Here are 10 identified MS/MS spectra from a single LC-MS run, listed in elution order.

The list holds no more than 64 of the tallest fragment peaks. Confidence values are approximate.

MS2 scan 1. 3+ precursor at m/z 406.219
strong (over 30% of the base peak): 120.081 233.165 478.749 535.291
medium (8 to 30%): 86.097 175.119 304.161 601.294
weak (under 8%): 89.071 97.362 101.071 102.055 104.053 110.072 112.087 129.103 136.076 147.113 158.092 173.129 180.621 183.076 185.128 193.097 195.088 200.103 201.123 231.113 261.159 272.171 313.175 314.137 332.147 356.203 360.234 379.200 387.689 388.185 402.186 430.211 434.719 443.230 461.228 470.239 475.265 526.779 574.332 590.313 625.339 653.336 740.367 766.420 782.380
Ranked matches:
1. FLAQRPAEER, near certain, 99%
Cleavages seen: 7 of 9
Interpreted peaks:
m/z 478.749: y8^2
m/z 120.081: immonium F
m/z 535.291: y9^2
m/z 233.165: a2
m/z 86.097: immonium L/I
m/z 304.161: y2
m/z 175.119: y1
m/z 601.294: y5
m/z 443.230: y7^2
m/z 261.159: b2
m/z 356.203: internal-AQR
m/z 102.055: immonium E
m/z 200.103: internal-AQ
m/z 112.087: immonium R-NH3
m/z 434.719: y7-NH3^2
m/z 740.367: y6-NH3
m/z 158.092: y1-NH3
m/z 379.200: y6^2
m/z 101.071: immonium Q
m/z 470.239: y8-NH3^2
m/z 185.128: internal-LA
m/z 526.779: y9-NH3^2

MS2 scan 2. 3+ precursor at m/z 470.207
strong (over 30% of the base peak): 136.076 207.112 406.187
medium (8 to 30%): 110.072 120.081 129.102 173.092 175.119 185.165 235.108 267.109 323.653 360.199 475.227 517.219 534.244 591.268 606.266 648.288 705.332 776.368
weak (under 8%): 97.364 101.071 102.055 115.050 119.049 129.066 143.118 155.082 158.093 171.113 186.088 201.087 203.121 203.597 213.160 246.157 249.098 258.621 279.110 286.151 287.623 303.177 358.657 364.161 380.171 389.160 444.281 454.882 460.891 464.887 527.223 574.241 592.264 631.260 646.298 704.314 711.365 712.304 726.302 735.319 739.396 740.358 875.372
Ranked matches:
1. YPHEFSGGQCQR, very likely, 90%
Interpreted peaks:
m/z 136.076: immonium Y
m/z 406.187: y3
m/z 120.081: immonium F
m/z 175.119: y1
m/z 110.072: immonium H
m/z 648.288: y6
m/z 517.219: y4-NH3
m/z 534.244: y4
m/z 591.268: y5
m/z 267.109: internal-HE
m/z 101.071: immonium Q
m/z 631.260: y6-NH3
m/z 102.055: immonium E
m/z 364.161: internal-PHE
m/z 115.050: internal-GG
m/z 303.177: y2
m/z 735.319: y7
m/z 527.223: b4
m/z 574.241: y5-NH3
m/z 380.171: b3-H2O
m/z 287.623: y5-NH3^2
m/z 389.160: y3-NH3
m/z 875.372: b8
m/z 249.098: internal-HE-H2O
m/z 186.088: internal-GQ
m/z 203.597: y3^2
m/z 286.151: y2-NH3
m/z 158.093: y1-NH3
Probable co-eluting peptide: YAVMDNAR [z=2] - b2 235.108, y2 246.157, y3 360.199, y4 475.227, y5 606.266, y6 705.332, y7 776.368

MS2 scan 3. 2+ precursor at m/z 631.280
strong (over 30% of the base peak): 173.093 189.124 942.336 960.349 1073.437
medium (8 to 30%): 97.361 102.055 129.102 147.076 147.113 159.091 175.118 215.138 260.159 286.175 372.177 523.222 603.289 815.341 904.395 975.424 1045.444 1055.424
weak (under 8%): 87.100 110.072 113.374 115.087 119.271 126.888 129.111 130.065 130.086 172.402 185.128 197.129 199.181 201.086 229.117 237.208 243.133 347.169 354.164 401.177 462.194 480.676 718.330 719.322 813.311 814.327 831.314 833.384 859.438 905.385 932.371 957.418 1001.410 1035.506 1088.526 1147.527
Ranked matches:
1. EADERDDELLG, very likely, 90%
Cleavages seen: 4 of 10
Interpreted peaks:
m/z 1073.437: b9
m/z 960.349: b8
m/z 189.124: y2
m/z 942.336: b8-H2O
m/z 173.093: a2
m/z 1055.424: b9-H2O
m/z 1045.444: a9
m/z 102.055: a1
m/z 215.138: internal-EL-CO
m/z 401.177: internal-DER
m/z 831.314: b7
m/z 201.086: b2
m/z 813.311: b7-H2O
m/z 243.133: internal-EL
m/z 480.676: b8^2

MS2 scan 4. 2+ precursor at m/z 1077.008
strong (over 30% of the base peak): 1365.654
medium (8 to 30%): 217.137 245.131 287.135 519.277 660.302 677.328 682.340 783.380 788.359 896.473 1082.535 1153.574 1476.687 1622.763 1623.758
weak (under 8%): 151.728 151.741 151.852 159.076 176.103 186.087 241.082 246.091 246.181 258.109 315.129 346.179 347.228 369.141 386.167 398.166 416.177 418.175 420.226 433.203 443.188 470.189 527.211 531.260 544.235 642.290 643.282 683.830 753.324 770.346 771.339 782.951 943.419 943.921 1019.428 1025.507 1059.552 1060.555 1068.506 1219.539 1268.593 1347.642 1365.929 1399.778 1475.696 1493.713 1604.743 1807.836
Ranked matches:
1. MLTGQEQPDAGEITYGDTVK, near certain, 99%
Cleavages seen: 15 of 19
Interpreted peaks:
m/z 1365.654: y13
m/z 783.380: y7
m/z 1476.687: y14-NH3
m/z 1082.535: y10
m/z 519.277: y5
m/z 1153.574: y11
m/z 287.135: internal-TGQ
m/z 1623.758: y15 isotope
m/z 788.359: b7
m/z 1622.763: y15
m/z 217.137: a2
m/z 245.131: b2
m/z 896.473: y8
m/z 682.340: y6
m/z 660.302: b6
m/z 416.177: internal-TGQE
m/z 1493.713: y14
m/z 531.260: b5
m/z 258.109: internal-QE
m/z 770.346: b7-H2O
m/z 1268.593: y12
m/z 346.179: b3
m/z 642.290: b6-H2O
m/z 315.129: internal-GQE
m/z 1347.642: y13-H2O
m/z 347.228: y3
m/z 186.087: internal-GQ
m/z 643.282: b6-NH3
m/z 771.339: b7-NH3
m/z 1475.696: y14-H2O
m/z 386.167: internal-QEQ
m/z 1025.507: y9
m/z 1604.743: y15-H2O
m/z 1807.836: y17
m/z 470.189: internal-EQPD
m/z 246.181: y2
m/z 159.076: internal-TG
m/z 443.188: internal-GQEQ

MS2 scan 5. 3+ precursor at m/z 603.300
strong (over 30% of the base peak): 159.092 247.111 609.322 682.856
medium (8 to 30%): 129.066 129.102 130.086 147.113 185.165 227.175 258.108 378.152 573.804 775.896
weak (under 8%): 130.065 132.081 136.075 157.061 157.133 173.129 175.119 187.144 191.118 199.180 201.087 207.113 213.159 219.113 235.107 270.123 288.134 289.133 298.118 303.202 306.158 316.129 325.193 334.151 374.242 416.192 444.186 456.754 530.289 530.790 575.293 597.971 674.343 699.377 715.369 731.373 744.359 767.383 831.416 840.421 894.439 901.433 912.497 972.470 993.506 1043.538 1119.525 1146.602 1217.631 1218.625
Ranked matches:
1. GAEWFASFGRPNNAGVK, near certain, 99%
Cleavages seen: 11 of 16
Interpreted peaks:
m/z 682.856: y13^2
m/z 609.322: y12^2
m/z 159.092: immonium W
m/z 775.896: y14^2
m/z 573.804: y11^2
m/z 129.066: b2
m/z 147.113: y1
m/z 258.108: b3
m/z 129.102: y1-H2O
m/z 130.086: y1-NH3
m/z 674.343: y13-NH3^2
m/z 207.113: internal-SF-CO
m/z 316.129: internal-EW
m/z 840.421: y15^2
m/z 288.134: internal-EW-CO
m/z 444.186: b4
m/z 1146.602: y11
m/z 767.383: y14-NH3^2
m/z 416.192: a4
m/z 831.416: y15-H2O^2
m/z 699.377: y7
m/z 1217.631: y12
m/z 912.497: y9
m/z 235.107: internal-SF
m/z 191.118: internal-FA-CO
m/z 298.118: internal-EW-H2O
m/z 201.087: internal-AE
m/z 219.113: internal-FA
m/z 303.202: y3
m/z 530.289: y10^2
m/z 374.242: y4
m/z 456.754: y9^2

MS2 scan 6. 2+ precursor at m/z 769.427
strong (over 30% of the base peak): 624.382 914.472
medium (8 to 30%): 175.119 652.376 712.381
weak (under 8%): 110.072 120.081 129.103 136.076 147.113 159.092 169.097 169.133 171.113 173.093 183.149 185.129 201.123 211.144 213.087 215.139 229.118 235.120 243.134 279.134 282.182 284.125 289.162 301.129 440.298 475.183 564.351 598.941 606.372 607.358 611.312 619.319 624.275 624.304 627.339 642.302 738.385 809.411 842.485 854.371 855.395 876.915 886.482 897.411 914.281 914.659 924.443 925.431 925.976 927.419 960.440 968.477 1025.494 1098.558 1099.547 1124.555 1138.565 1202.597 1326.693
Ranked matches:
1. GLIRPDFDPPALAR, very likely, 90%
Cleavages seen: 5 of 13
Interpreted peaks:
m/z 624.382: y6
m/z 914.472: b8
m/z 175.119: y1
m/z 652.376: b6
m/z 1098.558: y10
m/z 607.358: y6-NH3
m/z 440.298: b4
m/z 213.087: internal-PD
m/z 120.081: immonium F
m/z 171.113: b2
m/z 886.482: y8
m/z 169.097: internal-PA
m/z 282.182: internal-PAL
m/z 475.183: internal-PDFD
m/z 619.319: y11-NH3^2
m/z 185.129: internal-AL

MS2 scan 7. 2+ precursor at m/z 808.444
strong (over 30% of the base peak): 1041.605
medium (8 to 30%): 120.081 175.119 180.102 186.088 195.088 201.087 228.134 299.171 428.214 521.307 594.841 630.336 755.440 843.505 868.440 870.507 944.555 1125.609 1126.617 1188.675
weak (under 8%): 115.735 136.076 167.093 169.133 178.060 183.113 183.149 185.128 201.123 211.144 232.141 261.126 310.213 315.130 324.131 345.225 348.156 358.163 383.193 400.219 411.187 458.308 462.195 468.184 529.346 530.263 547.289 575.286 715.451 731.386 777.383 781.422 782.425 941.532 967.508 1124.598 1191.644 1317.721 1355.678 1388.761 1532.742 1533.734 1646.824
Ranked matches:
1. LNAEFPTGASVALLGR, near certain, 99%
Cleavages seen: 12 of 15
Interpreted peaks:
m/z 1041.605: y11
m/z 228.134: b2
m/z 1188.675: y12
m/z 299.171: b3
m/z 428.214: b4
m/z 120.081: immonium F
m/z 944.555: y10
m/z 175.119: y1
m/z 843.505: y9
m/z 521.307: y11^2
m/z 186.088: internal-NA
m/z 201.087: internal-AE
m/z 594.841: y12^2
m/z 315.130: internal-NAE
m/z 348.156: internal-AEF
m/z 1317.721: y13
m/z 715.451: y7
m/z 462.195: internal-NAEF
m/z 232.141: y2
m/z 547.289: a5
m/z 411.187: b4-NH3
m/z 1388.761: y14
m/z 575.286: b5
m/z 529.346: y5
m/z 400.219: a4
m/z 185.128: internal-AL
m/z 345.225: y3
m/z 458.308: y4
Probable co-eluting peptide: GHEGSPLVIGDVMYVHTPFPNR [z=3] - b2 195.088, b3 324.131, b5 468.184, y5 630.336, y6 731.386, y7 868.440, y8 967.508, y13 1532.742

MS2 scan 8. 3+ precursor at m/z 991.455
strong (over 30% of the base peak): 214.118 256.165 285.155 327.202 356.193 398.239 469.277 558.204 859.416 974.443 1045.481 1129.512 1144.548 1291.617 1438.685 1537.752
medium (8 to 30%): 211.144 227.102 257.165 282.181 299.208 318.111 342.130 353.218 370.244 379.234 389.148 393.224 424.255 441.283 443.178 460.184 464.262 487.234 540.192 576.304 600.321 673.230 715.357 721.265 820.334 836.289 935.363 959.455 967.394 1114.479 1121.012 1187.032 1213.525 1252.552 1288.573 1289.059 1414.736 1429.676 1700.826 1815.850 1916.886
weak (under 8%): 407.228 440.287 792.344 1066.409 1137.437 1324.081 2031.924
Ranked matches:
1. AAIAAAMDPEDTDYVFFVADGSGGHAFAR, near certain, 99%
Cleavages seen: 19 of 28
Interpreted peaks:
m/z 1045.481: y11
m/z 1438.685: y14
m/z 859.416: y9
m/z 256.165: b3
m/z 1129.512: y21^2
m/z 1144.548: y12
m/z 1291.617: y13
m/z 327.202: b4
m/z 398.239: b5
m/z 469.277: b6
m/z 974.443: y10
m/z 558.204: internal-PEDTD
m/z 1537.752: y15
m/z 214.118: internal-AAA
m/z 370.244: a5
m/z 342.130: internal-DPE
m/z 721.265: internal-PEDTDY
m/z 1700.826: y16
m/z 441.283: a6
m/z 1187.032: y22^2
m/z 393.224: y3
m/z 299.208: a4
m/z 464.262: y4
m/z 1815.850: y17
m/z 227.102: internal-PE
m/z 443.178: internal-PEDT
m/z 318.111: internal-AMD
m/z 1252.552: y23^2
m/z 600.321: b7
m/z 1916.886: y18
m/z 389.148: internal-AAMD
m/z 2031.924: y19

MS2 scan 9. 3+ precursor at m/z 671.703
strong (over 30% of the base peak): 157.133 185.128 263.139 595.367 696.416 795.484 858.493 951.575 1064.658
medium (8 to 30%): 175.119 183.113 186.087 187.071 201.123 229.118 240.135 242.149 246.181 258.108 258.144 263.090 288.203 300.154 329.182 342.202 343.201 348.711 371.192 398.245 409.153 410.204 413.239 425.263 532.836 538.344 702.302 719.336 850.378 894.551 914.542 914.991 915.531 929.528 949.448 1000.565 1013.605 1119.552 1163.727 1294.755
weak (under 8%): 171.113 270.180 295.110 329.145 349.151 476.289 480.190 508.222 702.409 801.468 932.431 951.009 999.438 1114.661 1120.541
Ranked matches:
1. LAGEANYMVLGVVTGIHLR, near certain, 99%
Cleavages seen: 15 of 18
Interpreted peaks:
m/z 951.575: y9
m/z 157.133: a2
m/z 795.484: y7
m/z 696.416: y6
m/z 1064.658: y10
m/z 185.128: b2
m/z 595.367: y5
m/z 1163.727: y11
m/z 175.119: y1
m/z 894.551: y8
m/z 425.263: y3
m/z 1294.755: y12
m/z 242.149: b3
m/z 201.123: internal-VT
m/z 371.192: b4
m/z 719.336: b7
m/z 187.071: internal-GE
m/z 348.711: y6^2
m/z 850.378: b8
m/z 258.108: internal-AGE
m/z 409.153: internal-NYM
m/z 288.203: y2
m/z 949.448: b9
m/z 914.991: y17^2
m/z 1119.552: b11
m/z 538.344: y4
m/z 240.135: internal-VTG-H2O
m/z 186.087: internal-AN
m/z 532.836: y10^2
m/z 183.113: internal-VT-H2O
m/z 398.245: y7^2
m/z 258.144: internal-VTG
m/z 270.180: internal-VLG
m/z 508.222: internal-NYMV
m/z 480.190: internal-ANYM
m/z 476.289: y9^2
m/z 329.145: internal-AGEA
m/z 295.110: internal-YM
m/z 349.151: internal-ANY
m/z 171.113: internal-LG

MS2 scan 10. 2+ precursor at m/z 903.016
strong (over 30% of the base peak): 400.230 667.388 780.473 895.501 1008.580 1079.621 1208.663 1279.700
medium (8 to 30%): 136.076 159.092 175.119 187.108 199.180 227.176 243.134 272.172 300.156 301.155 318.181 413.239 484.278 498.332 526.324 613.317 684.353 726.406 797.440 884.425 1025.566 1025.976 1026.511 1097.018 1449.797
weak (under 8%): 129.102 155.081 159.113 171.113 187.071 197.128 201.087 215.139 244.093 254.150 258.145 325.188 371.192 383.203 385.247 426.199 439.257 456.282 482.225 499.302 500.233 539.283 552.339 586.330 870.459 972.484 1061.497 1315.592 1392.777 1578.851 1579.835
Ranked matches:
1. LLEGLAEALDLPAVPQR, near certain, 99%
Cleavages seen: 13 of 16
Interpreted peaks:
m/z 400.230: y3
m/z 667.388: y6
m/z 1279.700: y12
m/z 780.473: y7
m/z 895.501: y8
m/z 1079.621: y10
m/z 1208.663: y11
m/z 1008.580: y9
m/z 413.239: b4
m/z 300.156: internal-LEG
m/z 227.176: b2
m/z 199.180: a2
m/z 498.332: a5
m/z 175.119: y1
m/z 797.440: b8
m/z 1449.797: y14
m/z 726.406: b7
m/z 243.134: internal-LE
m/z 526.324: b5
m/z 215.139: internal-LE-CO
m/z 1392.777: y13
m/z 325.188: internal-VPQ
m/z 371.192: internal-EGLA
m/z 499.302: y4
m/z 439.257: internal-LDLP
m/z 385.247: a4
m/z 1578.851: y15
m/z 197.128: internal-VP
m/z 187.071: internal-EG
m/z 383.203: y3-NH3
m/z 171.113: internal-GL
m/z 201.087: internal-AE

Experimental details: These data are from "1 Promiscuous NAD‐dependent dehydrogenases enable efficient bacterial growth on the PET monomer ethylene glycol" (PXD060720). The specimen is from Paracoccus denitrificans SD1. Conditions of this sample: material: cells. Protein cleavage by trypsin. MS2 spectra: HCD, acquired on Orbitrap Exploris 480.